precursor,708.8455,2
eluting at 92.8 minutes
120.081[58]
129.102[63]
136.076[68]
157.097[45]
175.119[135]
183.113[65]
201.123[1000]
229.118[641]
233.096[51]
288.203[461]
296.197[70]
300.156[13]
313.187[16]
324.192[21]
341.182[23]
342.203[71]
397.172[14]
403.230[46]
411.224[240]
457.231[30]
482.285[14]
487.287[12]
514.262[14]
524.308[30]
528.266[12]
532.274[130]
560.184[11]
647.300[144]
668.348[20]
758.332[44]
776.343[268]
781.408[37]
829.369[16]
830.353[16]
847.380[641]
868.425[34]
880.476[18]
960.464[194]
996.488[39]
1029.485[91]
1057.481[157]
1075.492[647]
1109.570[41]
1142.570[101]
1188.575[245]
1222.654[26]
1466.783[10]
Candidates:
#1 DIIS(fo)IAEDEDLR (90%)
Monoisotopic mass: 1415.6780 Da | Intensity explained: 80% | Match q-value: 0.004 | Source protein: X-ray repair cross-complementing protein 6 (XRCC6, P12956) | Position in protein: 219-230 | Species: Homo sapiens | Residues the ladder does not order: D1-I2
Annotated peaks: 175.119 -> y1, 288.203 -> y2, 403.230 -> y3, 532.274 -> y4, 647.300 -> y5, 776.343 -> y6, 847.380 -> y7, 960.464 -> y8, 1075.492 -> y9, 1188.575 -> y10, 229.118 -> b2, 342.203 -> b3, 457.231 -> b4, 514.262 -> y4-H2O, 758.332 -> y6-H2O, 829.369 -> y7-H2O, 830.353 -> y7-NH3, 1057.481 -> y9-H2O, 324.192 -> b3-H2O, 201.123 -> a2, 300.156 -> int(S(fo)IA)

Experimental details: Sample origin: Homo sapiens. The sample: strain: MDA-MB-231; material: cell lysate; extract: RNA pull-down with biotinylated antisense probe, on-bead tryptic digest. Protein digestion was performed with trypsin. Peptides were fragmented with HCD and the spectra were recorded on Orbitrap Exploris 480.